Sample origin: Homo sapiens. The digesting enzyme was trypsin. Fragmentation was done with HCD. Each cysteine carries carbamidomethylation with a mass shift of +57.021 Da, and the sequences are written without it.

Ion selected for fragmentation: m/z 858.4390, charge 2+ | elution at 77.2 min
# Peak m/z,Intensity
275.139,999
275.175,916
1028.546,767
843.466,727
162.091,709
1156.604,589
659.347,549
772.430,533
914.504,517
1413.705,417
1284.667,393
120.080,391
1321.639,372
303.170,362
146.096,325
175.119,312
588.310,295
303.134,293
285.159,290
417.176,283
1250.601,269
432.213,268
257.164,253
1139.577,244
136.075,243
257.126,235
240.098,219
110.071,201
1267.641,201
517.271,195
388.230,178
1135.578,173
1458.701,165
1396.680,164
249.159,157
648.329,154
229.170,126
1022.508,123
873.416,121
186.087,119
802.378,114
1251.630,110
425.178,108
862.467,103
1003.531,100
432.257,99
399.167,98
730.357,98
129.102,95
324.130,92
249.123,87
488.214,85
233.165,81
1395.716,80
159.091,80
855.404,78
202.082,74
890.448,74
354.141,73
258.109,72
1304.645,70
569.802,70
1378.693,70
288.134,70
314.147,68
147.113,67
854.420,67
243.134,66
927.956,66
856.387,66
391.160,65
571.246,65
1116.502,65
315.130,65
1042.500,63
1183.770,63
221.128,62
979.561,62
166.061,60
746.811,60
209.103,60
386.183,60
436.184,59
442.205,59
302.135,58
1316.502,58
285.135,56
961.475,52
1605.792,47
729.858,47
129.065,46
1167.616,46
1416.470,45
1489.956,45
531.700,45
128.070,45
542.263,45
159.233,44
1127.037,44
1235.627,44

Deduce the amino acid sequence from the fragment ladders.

Precursor m/z 858.4390, charge 2+, neutral mass 1714.863 Da.

y series (read from the C-terminus; start 19.018, water plus a proton):
y1 175.119: +156.101 = R
y3 388.230: +213.111 = a gap that could be G + R, or N + V
y4 517.271: +129.041 = E
y5 588.310: +71.039 = A
y6 659.347: +71.037 = A
y7 772.430: +113.083 = L/I
y8 843.466: +71.036 = A
y9 914.504: +71.038 = A
y10 1028.546: +114.042 = N
y11 1156.604: +128.058 = Q
y12 1284.667: +128.063 = Q
y13 1413.705: +129.038 = E
What is left from the last y ion to MH+: 302.17 = a gap of unknown composition

From the N-terminus, the b series, with one proton (1.007) as its origin:
b(n) 303.170: +302.163 = a gap of unknown composition
b(n) 432.213: +129.043 = E
b(n) 802.378: +370.165 = a gap of unknown composition
b(n) 873.416: +71.038 = A

These steps get as far as (302.163 Da)EQQNAALAAE(213.111 Da)R, leaving the gaps open. I and L are not distinguished.

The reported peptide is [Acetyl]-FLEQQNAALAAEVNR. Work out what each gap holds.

302.163: [Acetyl]-FL, 302.163 by calculation
213.111: VN, 213.111 by calculation
The whole peptide comes to 1714.864 Da, against 1714.863 measured.

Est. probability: 0.99
Fragment assignments: 120.08 -> imm F; 162.09 -> a1; 175.12 -> y1; 186.09 -> internal NA; 240.10 -> internal EQ-H2O; 243.13 -> internal LE; 257.13 -> internal QQ; 258.11 -> internal EQ; 275.18 -> a2; 285.16 -> b2-H2O; 303.17 -> b2; 314.15 -> internal QNA; 388.23 -> y3; 432.21 -> b3; 442.21 -> internal QQNA; 517.27 -> y4; 542.26 -> b4-H2O; 569.80 -> y11-H2O++; 588.31 -> y5; 659.35 -> y6; 772.43 -> y7; 802.38 -> b6; 843.47 -> y8; 855.40 -> b7-H2O; 856.39 -> b7-NH3; 873.42 -> b7; 914.50 -> y9; 1028.55 -> y10; 1139.58 -> y11-NH3; 1156.60 -> y11; 1267.64 -> y12-NH3; 1284.67 -> y12; 1396.68 -> y13-NH3; 1413.71 -> y13